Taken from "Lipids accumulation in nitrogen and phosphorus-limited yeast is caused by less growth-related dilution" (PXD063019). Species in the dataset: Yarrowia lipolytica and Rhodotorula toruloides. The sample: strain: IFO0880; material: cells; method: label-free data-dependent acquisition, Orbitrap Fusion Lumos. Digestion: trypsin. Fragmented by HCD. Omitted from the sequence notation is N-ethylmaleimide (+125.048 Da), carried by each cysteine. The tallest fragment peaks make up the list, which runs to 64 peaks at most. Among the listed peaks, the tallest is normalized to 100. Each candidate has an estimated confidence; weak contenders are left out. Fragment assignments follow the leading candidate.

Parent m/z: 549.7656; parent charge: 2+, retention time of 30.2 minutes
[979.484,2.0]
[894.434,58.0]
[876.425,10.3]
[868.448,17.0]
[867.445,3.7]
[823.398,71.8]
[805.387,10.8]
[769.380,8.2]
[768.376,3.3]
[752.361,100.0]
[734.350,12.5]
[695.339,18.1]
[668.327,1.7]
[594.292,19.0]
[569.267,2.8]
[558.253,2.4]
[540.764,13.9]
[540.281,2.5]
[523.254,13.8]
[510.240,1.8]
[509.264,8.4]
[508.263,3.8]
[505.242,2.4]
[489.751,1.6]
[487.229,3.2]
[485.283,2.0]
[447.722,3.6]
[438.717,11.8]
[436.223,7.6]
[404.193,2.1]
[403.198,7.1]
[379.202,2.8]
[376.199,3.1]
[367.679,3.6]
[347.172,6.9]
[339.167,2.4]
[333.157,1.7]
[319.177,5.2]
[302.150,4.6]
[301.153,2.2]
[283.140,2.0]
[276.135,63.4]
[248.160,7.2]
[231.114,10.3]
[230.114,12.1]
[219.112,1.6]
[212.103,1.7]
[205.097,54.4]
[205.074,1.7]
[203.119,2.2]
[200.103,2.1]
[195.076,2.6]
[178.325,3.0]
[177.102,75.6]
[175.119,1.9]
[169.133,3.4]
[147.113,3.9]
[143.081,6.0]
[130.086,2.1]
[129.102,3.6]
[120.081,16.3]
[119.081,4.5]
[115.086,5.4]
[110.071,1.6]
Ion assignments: 115.086 is int AA-CO | 120.081 is F immonium | 129.102 is y1-H2O | 130.086 is y1-NH3 | 143.081 is int AA | 147.113 is y1 | 177.102 is a2 | 200.103 is int AAG | 205.097 is b2 | 212.103 is int AGT-H2O | 219.112 is int FA | 230.114 is int AGT | 248.160 is y2 | 276.135 is b3 | 301.153 is int AAGT | 319.177 is a4 | 339.167 is y7-H2O^2 | 347.172 is b4 | 367.679 is y8-H2O^2 | 376.199 is a5 | 379.202 is y3 | 403.198 is y9-H2O^2 | 404.193 is b5 | 436.223 is y4 | 438.717 is y10-H2O^2 | 447.722 is y10^2 | 487.229 is b6-H2O | 505.242 is b6 | 523.254 is y5 | 540.764 is precursor-H2O^2 | 594.292 is y6 | 695.339 is y7 | 734.350 is y8-H2O | 752.361 is y8 | 805.387 is y9-H2O | 823.398 is y9 | 876.425 is y10-H2O | 894.434 is y10
Candidate: GFAAGTASGMTK
Match probability: 0.99
Next best: none found
Mods: none
Chemical formula: C46H75N13O16S
Theoretical neutral mass: 1097.5175 Da
Precursor error: -0.8 ppm
Intensity explained: 87%